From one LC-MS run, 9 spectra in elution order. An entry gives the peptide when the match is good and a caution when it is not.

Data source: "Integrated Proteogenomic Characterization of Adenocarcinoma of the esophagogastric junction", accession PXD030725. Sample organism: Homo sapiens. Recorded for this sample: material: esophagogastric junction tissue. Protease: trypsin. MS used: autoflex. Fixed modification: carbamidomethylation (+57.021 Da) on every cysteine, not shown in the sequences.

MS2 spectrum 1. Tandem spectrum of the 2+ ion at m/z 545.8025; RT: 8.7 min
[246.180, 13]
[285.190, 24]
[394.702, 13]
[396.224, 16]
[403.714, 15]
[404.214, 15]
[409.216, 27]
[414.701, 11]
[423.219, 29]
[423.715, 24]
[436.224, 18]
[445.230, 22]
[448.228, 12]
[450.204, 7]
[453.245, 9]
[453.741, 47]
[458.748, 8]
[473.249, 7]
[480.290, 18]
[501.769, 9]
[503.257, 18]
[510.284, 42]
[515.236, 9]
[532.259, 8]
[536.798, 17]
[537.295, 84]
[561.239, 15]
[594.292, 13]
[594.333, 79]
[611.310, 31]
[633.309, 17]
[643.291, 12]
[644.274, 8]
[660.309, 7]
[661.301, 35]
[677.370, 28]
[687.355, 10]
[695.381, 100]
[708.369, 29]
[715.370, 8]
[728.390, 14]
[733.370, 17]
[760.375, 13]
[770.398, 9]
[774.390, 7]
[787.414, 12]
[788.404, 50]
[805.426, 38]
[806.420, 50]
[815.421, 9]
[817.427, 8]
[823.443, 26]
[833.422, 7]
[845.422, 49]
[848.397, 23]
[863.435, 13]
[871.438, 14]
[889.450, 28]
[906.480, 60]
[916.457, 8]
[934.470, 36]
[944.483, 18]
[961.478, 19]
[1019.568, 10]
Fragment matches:
246.180,y2
396.224,b4
403.714,y8-NH3++
404.214,y8-NH3++ iso1
414.701,b9-NH3++
423.219,b9++
445.230,y9-NH3++
453.741,y9++
480.290,y4
501.769,y10-NH3++
510.284,y10++
536.798,precursor-H2O++
537.295,precursor-NH3++
594.292,b7-NH3
594.333,y6
611.310,b7
677.370,y7-H2O
695.381,y7
708.369,b8
805.426,y8-H2O
806.420,y8-NH3
817.427,a9
823.443,y8
845.422,b9
889.450,y9-NH3
906.480,y9
944.483,b10
1019.568,y10
Likeliest peptide: ALT[-18.0106]QTGGPHVK
Reliability: weak, 55%
Other candidates: ALTQT[-18.0106]GGPHVK (very weak, 20%)
Positional isomers that this scan does not fully resolve.
Observed mass: 1089.590 Da

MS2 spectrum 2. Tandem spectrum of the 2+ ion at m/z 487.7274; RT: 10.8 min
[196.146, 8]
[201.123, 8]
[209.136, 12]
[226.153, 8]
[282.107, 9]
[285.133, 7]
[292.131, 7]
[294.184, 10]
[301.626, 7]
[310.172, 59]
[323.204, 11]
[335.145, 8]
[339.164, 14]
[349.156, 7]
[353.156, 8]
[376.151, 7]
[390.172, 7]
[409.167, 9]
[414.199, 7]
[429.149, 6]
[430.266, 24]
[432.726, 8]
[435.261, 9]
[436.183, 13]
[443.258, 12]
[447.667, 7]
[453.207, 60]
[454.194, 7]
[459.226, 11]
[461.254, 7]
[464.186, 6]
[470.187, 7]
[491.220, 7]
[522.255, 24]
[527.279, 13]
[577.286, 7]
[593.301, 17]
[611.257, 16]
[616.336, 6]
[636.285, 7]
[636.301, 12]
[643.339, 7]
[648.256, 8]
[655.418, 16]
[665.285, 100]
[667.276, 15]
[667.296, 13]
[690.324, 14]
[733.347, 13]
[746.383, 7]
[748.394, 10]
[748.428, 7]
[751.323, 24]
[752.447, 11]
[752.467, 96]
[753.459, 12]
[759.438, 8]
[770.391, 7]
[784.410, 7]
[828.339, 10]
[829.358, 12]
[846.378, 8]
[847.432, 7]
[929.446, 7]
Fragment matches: none
Likeliest peptide: none found
Observed mass: 973.440 Da

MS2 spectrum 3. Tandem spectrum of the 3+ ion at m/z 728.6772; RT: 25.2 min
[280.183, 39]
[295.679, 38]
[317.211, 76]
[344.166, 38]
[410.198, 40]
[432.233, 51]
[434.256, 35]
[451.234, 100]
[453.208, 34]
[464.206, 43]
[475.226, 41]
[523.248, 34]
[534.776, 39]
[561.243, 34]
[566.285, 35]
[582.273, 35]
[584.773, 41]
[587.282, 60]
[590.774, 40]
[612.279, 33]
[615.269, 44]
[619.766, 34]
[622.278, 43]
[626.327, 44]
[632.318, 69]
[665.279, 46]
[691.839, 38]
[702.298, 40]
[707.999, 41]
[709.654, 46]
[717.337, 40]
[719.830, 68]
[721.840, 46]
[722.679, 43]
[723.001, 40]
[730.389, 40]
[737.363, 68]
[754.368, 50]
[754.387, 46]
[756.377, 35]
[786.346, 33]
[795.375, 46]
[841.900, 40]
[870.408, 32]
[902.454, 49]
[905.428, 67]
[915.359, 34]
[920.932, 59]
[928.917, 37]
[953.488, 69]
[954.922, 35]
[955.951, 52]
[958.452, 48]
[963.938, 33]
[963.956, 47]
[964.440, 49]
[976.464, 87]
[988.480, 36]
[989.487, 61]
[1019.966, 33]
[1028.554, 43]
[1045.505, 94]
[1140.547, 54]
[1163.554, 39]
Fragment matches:
451.234,y8++
453.208,b9++
523.248,y10++
561.243,b6
626.327,y6
722.679,precursor-H2O+++
723.001,precursor-NH3+++
737.363,y7-NH3
754.387,y7
905.428,b9
954.922,y18-H2O++
958.452,b10-H2O
963.938,y18++
964.440,y18++ iso1
976.464,b10
988.480,y9
1045.505,y10
Likeliest peptide: GSLSTDKDTAYGSFQN[+0.9840]GHGIK
Reliability: weak, 55%
Observed mass: 2183.010 Da

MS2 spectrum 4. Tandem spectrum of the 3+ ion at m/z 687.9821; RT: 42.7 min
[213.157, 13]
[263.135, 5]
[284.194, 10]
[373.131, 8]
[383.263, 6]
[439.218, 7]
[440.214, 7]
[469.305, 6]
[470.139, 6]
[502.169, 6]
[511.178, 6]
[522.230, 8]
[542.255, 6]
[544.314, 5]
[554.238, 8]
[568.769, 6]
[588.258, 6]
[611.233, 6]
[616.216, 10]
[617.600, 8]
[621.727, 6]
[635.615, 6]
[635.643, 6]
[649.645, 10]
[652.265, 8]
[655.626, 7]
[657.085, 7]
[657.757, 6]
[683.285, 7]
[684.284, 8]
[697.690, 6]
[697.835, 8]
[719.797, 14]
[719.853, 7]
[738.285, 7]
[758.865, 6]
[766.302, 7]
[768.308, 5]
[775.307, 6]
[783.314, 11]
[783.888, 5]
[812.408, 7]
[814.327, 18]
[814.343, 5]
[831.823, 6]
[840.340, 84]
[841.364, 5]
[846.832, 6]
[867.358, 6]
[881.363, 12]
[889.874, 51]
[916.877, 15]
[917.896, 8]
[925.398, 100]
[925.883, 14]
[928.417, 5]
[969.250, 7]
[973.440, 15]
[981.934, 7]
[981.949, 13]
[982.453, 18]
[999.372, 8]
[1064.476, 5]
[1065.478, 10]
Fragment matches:
213.157,b2
284.194,b3
373.131,int(QEN[+0.9840])
383.263,b4
439.218,y3
511.178,int(EN[+0.9840]EH)
554.238,y4
588.258,y9-H2O++
683.285,y5
783.314,y12++
814.327,y6
831.823,y13-NH3++
840.340,y13++
881.363,y14-NH3++
889.874,y14++
916.877,y15-NH3++
925.398,y15++
973.440,y16-NH3++
981.934,y16++
1064.476,y8
Likeliest peptide: VLAVNQEN[+0.9840]EHLMEDYEK
Reliability: weak, 60%
Other candidates: VLAVN[+0.9840]QENEHLMEDYEK (very weak, 20%); VLAVNQ[+0.9840]ENEHLMEDYEK (very weak, 20%)
Positional isomers that this scan does not fully resolve.
Species: Homo sapiens; Observed mass: 2060.924 Da

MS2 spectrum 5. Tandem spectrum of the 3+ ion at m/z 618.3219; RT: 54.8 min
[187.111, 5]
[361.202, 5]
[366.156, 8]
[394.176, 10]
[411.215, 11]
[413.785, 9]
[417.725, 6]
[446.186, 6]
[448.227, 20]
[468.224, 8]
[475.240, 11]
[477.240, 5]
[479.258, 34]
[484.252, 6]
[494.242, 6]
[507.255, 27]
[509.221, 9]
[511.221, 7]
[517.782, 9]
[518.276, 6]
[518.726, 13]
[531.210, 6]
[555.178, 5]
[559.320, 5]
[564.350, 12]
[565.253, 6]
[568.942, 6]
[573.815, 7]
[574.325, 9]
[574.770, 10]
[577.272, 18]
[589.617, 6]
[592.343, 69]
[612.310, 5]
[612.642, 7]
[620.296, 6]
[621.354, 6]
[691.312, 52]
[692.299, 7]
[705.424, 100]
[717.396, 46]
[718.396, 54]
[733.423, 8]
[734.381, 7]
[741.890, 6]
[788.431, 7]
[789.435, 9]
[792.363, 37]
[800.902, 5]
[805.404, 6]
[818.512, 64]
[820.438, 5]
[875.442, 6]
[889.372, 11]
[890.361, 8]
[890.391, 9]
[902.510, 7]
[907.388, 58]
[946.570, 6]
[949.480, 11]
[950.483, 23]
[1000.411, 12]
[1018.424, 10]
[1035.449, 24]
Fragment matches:
361.202,y2
448.227,y3
479.258,b4
509.221,y8-H2O++
564.350,a5
574.770,y9++
577.272,y4
592.343,b5
612.310,precursor-H2O+++
612.642,precursor-NH3+++
691.312,y5
705.424,b6
792.363,y6
818.512,b7
889.372,y7-H2O
890.361,y7-NH3
907.388,y7
946.570,b8
1018.424,y8-NH3
1035.449,y8
Likeliest peptide: LIHDILLQDTNESWR
Reliability: very strong, 99%
Theoretical neutral mass: 1851.9479 Da; Species: Homo sapiens; Observed mass: 1851.944 Da

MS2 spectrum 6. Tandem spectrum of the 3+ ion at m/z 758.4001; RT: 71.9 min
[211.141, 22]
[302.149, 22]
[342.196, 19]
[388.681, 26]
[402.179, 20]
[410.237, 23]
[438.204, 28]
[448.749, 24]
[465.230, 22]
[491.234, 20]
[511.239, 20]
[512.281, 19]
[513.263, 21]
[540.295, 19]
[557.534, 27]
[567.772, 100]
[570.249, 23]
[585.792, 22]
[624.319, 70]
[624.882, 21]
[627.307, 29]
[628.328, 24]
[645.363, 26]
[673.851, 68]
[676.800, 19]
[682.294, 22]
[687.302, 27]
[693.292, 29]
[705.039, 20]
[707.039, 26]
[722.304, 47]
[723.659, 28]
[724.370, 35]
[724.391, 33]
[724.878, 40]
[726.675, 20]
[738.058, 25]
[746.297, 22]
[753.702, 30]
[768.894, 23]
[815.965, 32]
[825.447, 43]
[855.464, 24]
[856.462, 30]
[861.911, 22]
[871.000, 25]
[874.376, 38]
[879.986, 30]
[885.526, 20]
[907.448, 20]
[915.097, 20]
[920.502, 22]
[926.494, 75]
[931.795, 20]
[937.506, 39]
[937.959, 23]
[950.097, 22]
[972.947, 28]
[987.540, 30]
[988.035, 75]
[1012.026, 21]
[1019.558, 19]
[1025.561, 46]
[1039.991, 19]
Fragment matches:
402.179,b7++
511.239,b9++
567.772,b10++
624.319,b11++
673.851,b12++
724.370,b13++
724.878,b13++ iso1
825.447,y7
926.494,y8
1025.561,y9
Likeliest peptide: HICTGPHAFLLVTPLGFYTK via the M+1 peak
Reliability: strong, 90%
Theoretical neutral mass: 2271.1874 Da; Species: Homo sapiens; Observed mass: 2272.178 Da (M+1 peak)

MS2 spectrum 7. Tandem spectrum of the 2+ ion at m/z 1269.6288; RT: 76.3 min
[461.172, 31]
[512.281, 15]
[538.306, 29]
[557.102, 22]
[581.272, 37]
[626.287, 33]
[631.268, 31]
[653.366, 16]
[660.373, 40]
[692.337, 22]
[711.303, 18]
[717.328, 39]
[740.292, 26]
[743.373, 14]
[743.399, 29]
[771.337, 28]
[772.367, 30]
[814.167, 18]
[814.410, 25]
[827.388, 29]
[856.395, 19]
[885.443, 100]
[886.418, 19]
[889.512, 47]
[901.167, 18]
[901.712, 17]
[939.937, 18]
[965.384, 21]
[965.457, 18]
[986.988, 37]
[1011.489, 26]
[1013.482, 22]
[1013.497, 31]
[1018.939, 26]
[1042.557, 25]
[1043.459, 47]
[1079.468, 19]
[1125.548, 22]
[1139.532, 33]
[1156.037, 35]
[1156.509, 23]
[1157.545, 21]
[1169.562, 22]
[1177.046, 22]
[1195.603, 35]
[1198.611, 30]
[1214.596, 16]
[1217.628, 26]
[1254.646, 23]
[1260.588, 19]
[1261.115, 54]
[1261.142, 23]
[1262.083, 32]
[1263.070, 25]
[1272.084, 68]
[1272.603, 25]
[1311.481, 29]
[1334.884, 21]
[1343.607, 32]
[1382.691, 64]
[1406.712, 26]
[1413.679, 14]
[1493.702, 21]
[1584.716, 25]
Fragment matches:
538.306,b5-H2O
772.367,y6
885.443,y7
1013.497,y8
1043.459,b9
1139.532,b10-NH3
1169.562,y19++
1254.646,y10
1261.115,precursor-NH3++
1382.691,y11
Likeliest peptide: LSQNIQEDDLQQLQLFTEYGR
Reliability: moderate, 75%
Observed mass: 2537.243 Da

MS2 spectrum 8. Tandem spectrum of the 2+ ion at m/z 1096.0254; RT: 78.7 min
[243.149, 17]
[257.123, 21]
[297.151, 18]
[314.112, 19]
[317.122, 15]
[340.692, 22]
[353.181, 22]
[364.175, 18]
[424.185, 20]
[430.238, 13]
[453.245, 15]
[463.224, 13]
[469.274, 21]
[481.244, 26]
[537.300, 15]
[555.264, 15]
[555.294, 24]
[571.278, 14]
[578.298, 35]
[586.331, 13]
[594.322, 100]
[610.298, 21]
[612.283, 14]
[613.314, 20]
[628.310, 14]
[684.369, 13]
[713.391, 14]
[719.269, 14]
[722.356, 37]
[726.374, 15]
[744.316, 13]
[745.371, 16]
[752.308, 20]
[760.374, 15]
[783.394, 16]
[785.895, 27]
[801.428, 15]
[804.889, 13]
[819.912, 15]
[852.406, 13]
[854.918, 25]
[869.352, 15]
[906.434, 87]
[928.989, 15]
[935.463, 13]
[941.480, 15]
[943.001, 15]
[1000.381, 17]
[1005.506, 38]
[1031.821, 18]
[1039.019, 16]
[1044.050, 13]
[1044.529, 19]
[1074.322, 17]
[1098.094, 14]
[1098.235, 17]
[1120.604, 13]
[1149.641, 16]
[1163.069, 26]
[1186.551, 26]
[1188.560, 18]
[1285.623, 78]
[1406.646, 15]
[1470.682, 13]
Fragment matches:
317.122,b3
353.181,int(PSPA)
594.322,int(PSPAQI)
722.356,y6
906.434,y8
1005.506,y9
1186.551,b12
1285.623,b13
Likeliest peptide: MGQLGLGNQTDAVPSPAQIMY
Reliability: weak, 60%
Observed mass: 2190.036 Da

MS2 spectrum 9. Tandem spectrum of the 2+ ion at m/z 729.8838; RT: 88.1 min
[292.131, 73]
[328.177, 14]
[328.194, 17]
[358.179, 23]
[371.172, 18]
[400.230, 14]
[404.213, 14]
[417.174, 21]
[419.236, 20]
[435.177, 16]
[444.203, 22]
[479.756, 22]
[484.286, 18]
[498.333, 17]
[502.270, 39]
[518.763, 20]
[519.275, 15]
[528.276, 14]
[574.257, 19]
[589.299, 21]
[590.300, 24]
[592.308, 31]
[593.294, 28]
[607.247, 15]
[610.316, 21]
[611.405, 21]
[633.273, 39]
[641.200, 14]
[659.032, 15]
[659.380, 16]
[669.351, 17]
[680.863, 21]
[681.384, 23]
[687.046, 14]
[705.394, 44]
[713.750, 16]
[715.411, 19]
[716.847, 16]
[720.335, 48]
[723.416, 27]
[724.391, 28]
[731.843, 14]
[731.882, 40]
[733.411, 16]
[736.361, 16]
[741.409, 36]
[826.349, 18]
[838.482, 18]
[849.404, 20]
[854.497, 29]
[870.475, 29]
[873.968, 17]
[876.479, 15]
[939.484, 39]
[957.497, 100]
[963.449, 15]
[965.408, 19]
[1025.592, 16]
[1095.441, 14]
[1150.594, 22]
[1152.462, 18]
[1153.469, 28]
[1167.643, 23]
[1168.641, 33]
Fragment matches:
292.131,y2
371.172,int(PIC)
502.270,y4
589.299,y5
592.308,b6-H2O
593.294,b6-NH3
610.316,b6
705.394,b7-H2O
723.416,b7
736.361,y6
870.475,b8
939.484,b9-H2O
957.497,b9
1150.594,b11-NH3
1167.643,b11
1168.641,b11 iso1
Likeliest peptide: EPLGNVLFSPICL
Reliability: moderate, 80%
Observed mass: 1457.753 Da